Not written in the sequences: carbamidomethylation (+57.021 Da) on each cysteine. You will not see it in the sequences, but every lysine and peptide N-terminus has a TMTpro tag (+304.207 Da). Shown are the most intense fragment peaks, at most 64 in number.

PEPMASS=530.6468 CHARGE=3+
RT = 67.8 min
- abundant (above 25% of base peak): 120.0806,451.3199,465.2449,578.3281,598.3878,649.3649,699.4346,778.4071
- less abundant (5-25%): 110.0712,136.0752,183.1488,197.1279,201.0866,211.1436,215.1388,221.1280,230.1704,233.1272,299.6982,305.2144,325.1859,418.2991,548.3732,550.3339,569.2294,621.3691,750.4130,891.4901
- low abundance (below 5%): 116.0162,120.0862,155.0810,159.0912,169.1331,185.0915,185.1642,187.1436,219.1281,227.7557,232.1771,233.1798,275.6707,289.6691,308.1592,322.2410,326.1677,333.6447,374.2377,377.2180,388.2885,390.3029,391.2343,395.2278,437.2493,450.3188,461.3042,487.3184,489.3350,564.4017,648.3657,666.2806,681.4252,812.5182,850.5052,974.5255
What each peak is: {"451.3199": "y1", "598.3878": "y2", "299.6982": "y2^2+", "699.4346": "y3", "812.5182": "y4", "465.2449": "b1", "578.3281": "b2", "649.3649": "b3", "778.4071": "b4", "891.4901": "b5", "681.4252": "y3-H2O", "974.5255": "b6-H2O", "437.2493": "a1", "550.3339": "a2", "621.3691": "a3", "750.4130": "a4", "187.1436": "internal IT-CO", "197.1279": "internal IT-H2O", "201.0866": "internal AE", "215.1388": "internal IT", "120.0806": "imm F", "305.2144": "whole tag"}
Ranked matches:
1) CLAEITFK	0.99
PTMs: only the fixed ones | Calculated mass: 1588.9144 Da | Mass error: +2.6 ppm | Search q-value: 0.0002 | Precursor neutral mass: 1588.919 Da

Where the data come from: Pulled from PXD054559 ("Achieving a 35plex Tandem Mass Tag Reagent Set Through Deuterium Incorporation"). The sample under study is from Homo sapiens. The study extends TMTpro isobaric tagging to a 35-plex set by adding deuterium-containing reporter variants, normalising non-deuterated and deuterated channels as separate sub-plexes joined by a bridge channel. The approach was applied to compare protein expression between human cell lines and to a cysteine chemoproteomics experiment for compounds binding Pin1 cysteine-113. Sample details: material: cells. The enzyme used for digestion was trypsin. These are HCD spectra.